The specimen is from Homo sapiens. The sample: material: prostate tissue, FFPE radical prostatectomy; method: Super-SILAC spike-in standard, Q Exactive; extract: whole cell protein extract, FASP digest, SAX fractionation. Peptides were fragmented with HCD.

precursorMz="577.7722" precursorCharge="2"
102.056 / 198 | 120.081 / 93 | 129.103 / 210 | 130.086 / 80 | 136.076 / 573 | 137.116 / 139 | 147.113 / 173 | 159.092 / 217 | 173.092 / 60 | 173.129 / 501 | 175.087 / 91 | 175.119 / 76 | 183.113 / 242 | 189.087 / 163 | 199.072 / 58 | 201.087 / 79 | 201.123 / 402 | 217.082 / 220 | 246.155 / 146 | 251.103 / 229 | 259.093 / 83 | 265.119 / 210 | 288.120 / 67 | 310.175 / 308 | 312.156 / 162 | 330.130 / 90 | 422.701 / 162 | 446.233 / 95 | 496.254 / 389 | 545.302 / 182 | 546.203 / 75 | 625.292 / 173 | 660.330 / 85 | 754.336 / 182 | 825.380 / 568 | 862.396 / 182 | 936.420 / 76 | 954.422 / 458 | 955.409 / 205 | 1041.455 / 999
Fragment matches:
147.113,y(1)+
310.175,y(2)+
496.254,y(3)+
625.292,y(4)+
754.336,y(5)+
825.380,y(6)+
954.422,y(7)+
1041.455,y(8)+
201.123,b(2)+
129.103,y(1)-H2O+
130.086,y(1)-NH3+
936.420,y(7)-H2O+
183.113,b(2)-H2O+
312.156,b(3)-H2O+
173.129,a(2)+
173.092,int EA-CO
189.087,int SE-CO
199.072,int SE-H2O
201.087,int EA
217.082,int SE
259.093,int EE
288.120,int SEA
330.130,int EAE
102.056,E immonium
136.076,Y immonium
159.092,W immonium
Peptide matches:
  ISEAEEWYK | confident, 99%
Mods: none; Molecular formula: C53H75N11O18; Monoisotopic mass: 1153.5292 Da; Precursor mass error: +0.6 ppm; Bonds covered: 8 of 8; Protein match: Desmin (DES, P17661); Precursor neutral mass: 1153.530 Da; Residues whose order the peaks leave open: none